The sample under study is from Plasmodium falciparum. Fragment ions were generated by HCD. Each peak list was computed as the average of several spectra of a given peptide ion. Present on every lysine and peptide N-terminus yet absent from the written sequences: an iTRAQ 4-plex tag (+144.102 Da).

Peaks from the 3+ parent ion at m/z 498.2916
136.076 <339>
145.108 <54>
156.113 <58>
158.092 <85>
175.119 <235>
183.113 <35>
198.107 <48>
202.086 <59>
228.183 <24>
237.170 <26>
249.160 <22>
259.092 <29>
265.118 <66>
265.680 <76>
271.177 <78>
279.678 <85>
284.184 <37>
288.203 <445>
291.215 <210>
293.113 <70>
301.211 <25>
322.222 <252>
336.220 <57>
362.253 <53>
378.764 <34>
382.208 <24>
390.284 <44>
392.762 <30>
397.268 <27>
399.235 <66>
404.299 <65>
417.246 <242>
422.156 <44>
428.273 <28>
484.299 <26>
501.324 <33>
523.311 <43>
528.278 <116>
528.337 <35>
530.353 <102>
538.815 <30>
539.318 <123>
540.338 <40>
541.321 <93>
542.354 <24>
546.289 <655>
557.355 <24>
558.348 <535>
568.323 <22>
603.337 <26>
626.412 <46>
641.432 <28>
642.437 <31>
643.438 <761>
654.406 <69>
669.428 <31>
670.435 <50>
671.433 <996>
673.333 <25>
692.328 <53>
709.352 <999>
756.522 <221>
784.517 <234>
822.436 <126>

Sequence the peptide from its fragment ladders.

In neutral form, the 3+ precursor at m/z 498.2916 has a mass of 1491.853 Da.

Series: y; read from: C-terminus; start: water plus a proton (19.018):
y1 175.119: +156.101 = R
y2 288.203: +113.084 = L/I
y3 417.246: +129.043 = E
y4 546.289: +129.043 = E
y5 709.352: +163.063 = Y
y6 822.436: +113.084 = L/I
Remaining mass between the last y ion and MH+: 670.42 = unidentified residues

b ladder from the N-terminus, baseline proton = 1.007:
b1 301.211: +300.204 = R with the terminal +144.10
b3 501.324: +200.113 = possibly L/I + S, or T + V
b4 558.348: +57.024 = G
b5 671.433: +113.085 = L/I
b6 784.517: +113.084 = L/I

Reading, N- to C-terminus: R[200.113]GLLYEELR (unresolved stretches are given as masses). Each L may be isoleucine.

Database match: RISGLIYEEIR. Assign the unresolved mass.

- IS: calculated 200.116, observed 200.113
Calculated mass 1491.853 Da; observed 1491.853 Da.

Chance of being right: 99%
What each peak is: 136.076 immonium Y, 145.108 tag ion, 158.092 y_1-NH3, 175.119 y_1, 259.092 EE internal, 265.118 YE-CO internal, 271.177 y_2-NH3, 279.678 b_4++, 288.203 y_2, 293.113 YE internal, 301.211 b_1, 336.220 b_5++, 392.762 b_6++, 397.268 b_2-NH3, 399.235 y_3-H2O, 417.246 y_3, 422.156 YEE internal, 484.299 b_3-NH3, 501.324 b_3, 528.278 y_4-H2O, 530.353 a_4, 538.815 b_8++, 540.338 b_4-H2O, 541.321 b_4-NH3, 546.289 y_4, 558.348 b_4, 603.337 b_9++, 643.438 a_5, 654.406 b_5-NH3, 671.433 b_5, 692.328 y_5-NH3, 709.352 y_5, 756.522 a_6, 784.517 b_6, 822.436 y_6